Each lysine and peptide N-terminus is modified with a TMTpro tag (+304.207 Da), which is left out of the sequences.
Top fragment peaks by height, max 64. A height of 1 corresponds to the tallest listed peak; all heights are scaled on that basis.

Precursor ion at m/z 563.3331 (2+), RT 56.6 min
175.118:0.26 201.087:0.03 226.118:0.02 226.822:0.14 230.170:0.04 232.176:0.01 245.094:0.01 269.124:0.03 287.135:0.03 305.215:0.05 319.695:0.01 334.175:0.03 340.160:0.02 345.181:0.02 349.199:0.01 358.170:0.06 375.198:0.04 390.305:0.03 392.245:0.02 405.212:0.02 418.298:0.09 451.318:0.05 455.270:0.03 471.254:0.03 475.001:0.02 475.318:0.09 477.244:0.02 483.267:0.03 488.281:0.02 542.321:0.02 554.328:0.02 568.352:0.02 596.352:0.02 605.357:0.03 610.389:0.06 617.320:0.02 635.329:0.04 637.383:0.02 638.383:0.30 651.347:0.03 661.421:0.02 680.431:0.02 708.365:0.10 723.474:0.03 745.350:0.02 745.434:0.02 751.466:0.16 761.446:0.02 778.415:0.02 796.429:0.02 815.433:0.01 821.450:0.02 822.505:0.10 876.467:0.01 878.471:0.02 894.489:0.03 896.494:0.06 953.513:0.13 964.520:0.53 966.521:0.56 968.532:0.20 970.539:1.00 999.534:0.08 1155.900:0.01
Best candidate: LGYIAER
Match confidence: almost certain, 99%
Mods: only the fixed ones | Chemical formula: C45[13C]7H85N11[15N]2O14 | Calculated mass: 1124.6514 Da | Share of listed intensity explained: 31% | Cleavages seen: 6 of 6 | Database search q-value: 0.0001 | Precursor neutral mass: 1124.652 Da
Interpreted peaks: y1 +R (175.118), y3 +AE (375.198), y4 +I (488.281), y5 +Y (651.347), y6 +G (708.365), b1 +L (418.298), b2 +G (475.318), b3 +Y (638.383), b4 +I (751.466), b5 +A (822.505), y2-NH3 (287.135), y3-NH3 (358.170), y4-NH3 (471.254), a1 (390.305), a3 (610.389), a4 (723.474), prec-H2O(2+) (554.328), int. GYI (334.175), int. GYIA (405.212), tag ion (305.215)

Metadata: Protease for the digest: trypsin. MS used: Orbitrap Fusion Lumos.